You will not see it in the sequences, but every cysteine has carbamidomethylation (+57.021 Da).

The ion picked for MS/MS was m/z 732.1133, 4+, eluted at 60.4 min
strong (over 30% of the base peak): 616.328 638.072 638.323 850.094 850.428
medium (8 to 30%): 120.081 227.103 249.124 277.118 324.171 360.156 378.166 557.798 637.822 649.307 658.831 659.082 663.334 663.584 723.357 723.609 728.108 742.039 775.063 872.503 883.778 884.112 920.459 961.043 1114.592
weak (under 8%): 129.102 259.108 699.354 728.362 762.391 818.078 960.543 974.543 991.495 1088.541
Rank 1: EFTPEVQASWQKM[+15.9949]VTGVASALSSRYH
Confidence in the match: tentative
Ion assignments: 649.307 (y5) | 762.391 (y6) | 920.459 (y8) | 991.495 (y9) | 850.094 (y23+++) | 637.822 (y23++++) | 883.778 (y24+++) | 277.118 (b2) | 378.166 (b3) | 259.108 (b2-H2O) | 360.156 (b3-H2O) | 249.124 (a2) | 120.081 (imm F) | 884.112 (y24+++ iso1)

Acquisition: The sample is from Homo sapiens. Experimental condition: clinical group: histologically normal; time: fetal; material: testis; extract: SDS-PAGE gel protein fractionation; method: gel fractionation, LTQ Orbitrap Velos; fraction: 25. Dissociation method: HCD.